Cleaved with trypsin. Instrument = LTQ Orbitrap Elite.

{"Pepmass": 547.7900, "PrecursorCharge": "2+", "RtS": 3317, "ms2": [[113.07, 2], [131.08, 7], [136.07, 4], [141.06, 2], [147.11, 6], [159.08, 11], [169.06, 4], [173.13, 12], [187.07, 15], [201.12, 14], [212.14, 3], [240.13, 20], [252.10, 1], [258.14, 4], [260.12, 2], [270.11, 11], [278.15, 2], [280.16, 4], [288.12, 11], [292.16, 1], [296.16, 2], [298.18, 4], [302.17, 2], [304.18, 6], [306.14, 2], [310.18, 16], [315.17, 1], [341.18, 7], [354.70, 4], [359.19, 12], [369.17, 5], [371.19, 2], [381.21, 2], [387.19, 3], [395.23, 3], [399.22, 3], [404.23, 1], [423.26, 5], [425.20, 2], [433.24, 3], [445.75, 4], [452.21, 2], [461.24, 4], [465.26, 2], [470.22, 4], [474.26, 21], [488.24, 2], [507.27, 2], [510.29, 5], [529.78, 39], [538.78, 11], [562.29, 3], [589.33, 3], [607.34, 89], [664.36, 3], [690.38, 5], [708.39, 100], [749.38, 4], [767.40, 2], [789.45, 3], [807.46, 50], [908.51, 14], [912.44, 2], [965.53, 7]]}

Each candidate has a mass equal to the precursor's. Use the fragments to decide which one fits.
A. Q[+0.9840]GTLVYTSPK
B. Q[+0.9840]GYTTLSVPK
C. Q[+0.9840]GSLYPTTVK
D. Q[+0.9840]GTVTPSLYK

(D)

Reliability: near certain, 99%
Assignments:
147.11 → y1+
310.18 → y2+
423.26 → y3+
510.29 → y4+
607.34 → y5+
304.18 → y5++
708.39 → y6+
354.70 → y6++
807.46 → y7+
404.23 → y7++
908.51 → y8+
965.53 → y9+
187.07 → b2+
288.12 → b3+
387.19 → b4+
488.24 → b5+
292.16 → y2-H2O+
589.33 → y5-H2O+
690.38 → y6-H2O+
789.45 → y7-H2O+
395.23 → y7-H2O++
445.75 → y8-H2O++
474.26 → y9-H2O++
169.06 → b2-H2O+
270.11 → b3-H2O+
369.17 → b4-H2O+
470.22 → b5-H2O+
767.40 → b8-H2O+
159.08 → a2+
260.12 → a3+
359.19 → a4+
538.78 → precursor-H2O++
173.13 → int. TV-CO
201.12 → int. TV
240.13 → int. GTV-H2O
258.14 → int. GTV
298.18 → int. VTP
302.17 → int. TVT
399.22 → int. TVTP
461.24 → int. PSLY
136.07 → imm. Y